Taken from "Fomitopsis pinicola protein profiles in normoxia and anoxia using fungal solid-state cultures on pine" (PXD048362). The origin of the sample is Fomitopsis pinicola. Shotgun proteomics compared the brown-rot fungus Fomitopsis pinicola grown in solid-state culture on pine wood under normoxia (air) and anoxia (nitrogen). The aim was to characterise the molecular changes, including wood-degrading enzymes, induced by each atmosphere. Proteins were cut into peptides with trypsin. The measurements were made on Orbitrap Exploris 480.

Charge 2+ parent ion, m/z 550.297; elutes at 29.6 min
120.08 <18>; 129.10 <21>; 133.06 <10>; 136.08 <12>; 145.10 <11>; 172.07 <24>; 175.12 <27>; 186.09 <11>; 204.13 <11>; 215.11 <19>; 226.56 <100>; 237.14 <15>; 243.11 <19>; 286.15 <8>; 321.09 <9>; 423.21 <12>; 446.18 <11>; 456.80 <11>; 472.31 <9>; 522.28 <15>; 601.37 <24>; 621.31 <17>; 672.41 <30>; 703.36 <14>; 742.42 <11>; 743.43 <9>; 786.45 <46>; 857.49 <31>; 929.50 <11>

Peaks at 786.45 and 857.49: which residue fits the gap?
A residue mass of 71.04, that of alanine (A), matches the observed gap of 71.04.

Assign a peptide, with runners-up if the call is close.
GGGAANAEIALR
Estimated confidence: 99%

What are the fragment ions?
172.07 b3
175.12 y1
186.09 GGA internal
215.11 a4
243.11 b4
601.37 y5
672.41 y6
786.45 y7
857.49 y8

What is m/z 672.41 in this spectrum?
That's y6 at m/z 672.41, in other words the last 6 residues (AEIALR), charge 1+.

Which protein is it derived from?
Peptidyl-prolyl cis-trans isomerase D (FOMPIDRAFT_161848, S8EJ09, Fomitopsis schrenkii), residues 284 to 295.